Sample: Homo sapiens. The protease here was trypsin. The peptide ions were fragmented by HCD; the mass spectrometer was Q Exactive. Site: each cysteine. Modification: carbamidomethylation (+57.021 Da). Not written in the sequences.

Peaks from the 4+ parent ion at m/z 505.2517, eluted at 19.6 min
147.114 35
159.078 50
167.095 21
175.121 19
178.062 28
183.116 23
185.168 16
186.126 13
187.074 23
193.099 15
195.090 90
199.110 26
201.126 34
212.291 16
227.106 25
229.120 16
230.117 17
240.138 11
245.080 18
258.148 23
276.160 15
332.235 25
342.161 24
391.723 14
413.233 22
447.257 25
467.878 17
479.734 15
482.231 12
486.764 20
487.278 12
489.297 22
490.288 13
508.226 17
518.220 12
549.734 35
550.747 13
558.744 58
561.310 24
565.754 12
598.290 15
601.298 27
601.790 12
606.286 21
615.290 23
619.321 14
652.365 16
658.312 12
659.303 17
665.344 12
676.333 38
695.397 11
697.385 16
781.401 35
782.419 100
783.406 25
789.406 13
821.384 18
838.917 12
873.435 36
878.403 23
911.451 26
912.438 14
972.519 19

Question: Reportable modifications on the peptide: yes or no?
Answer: None.

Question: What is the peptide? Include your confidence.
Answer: {"GHFGCVYHGTLLDNDGKK": "almost certain, 99%"}

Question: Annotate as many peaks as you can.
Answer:
147.114	y1
167.095	a2
195.090	b2
332.235	y3
342.161	b3
447.257	y4
508.226	b9(2+)
549.734	b10-H2O(2+)
558.744	b10(2+)
561.310	y5
606.286	b11-H2O(2+)
615.290	b11(2+)
658.312	y6-H2O
659.303	y6-NH3
676.333	y6
789.406	y7
838.917	y15(2+)
912.438	y16(2+)

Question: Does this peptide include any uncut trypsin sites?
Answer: Total missed: 1 (after K17).

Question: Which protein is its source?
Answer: Hepatocyte growth factor receptor (MET, P08581), residues 1087 to 1104.